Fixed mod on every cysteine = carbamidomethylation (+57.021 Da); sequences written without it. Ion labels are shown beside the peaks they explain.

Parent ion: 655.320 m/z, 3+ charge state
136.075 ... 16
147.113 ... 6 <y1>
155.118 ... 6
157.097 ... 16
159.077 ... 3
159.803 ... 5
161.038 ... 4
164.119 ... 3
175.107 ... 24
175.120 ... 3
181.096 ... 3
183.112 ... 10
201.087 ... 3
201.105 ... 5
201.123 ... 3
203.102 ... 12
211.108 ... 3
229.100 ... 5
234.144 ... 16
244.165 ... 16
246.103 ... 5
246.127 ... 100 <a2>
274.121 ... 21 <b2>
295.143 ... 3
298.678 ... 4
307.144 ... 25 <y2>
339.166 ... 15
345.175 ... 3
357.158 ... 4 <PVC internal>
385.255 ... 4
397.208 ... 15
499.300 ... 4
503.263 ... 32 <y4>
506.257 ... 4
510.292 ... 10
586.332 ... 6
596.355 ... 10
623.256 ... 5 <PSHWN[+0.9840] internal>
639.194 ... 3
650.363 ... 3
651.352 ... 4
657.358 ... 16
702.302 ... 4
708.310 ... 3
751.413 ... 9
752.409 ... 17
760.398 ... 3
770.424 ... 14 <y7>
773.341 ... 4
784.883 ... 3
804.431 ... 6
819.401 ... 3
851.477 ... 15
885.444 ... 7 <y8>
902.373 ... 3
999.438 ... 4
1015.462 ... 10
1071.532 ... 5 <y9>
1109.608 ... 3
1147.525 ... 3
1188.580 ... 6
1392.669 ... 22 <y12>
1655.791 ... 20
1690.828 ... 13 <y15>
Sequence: CILGQPSHWN[+0.9840]GPLPVCK (very strong)
Cleavages seen: 8 of 16
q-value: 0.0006
Protein match: Seizure 6-like protein (SEZ6L, Q9BYH1)
Residues the ladder does not order: C1-I2, L3-Q5, P6-H8, G11-L13, P14-V15

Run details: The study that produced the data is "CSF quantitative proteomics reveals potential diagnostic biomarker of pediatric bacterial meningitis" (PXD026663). Species of origin: Homo sapiens. Cleaved with trypsin. Acquisition instrument: Q Exactive. Charge deconvolution was applied to those fragments whose charge was readable.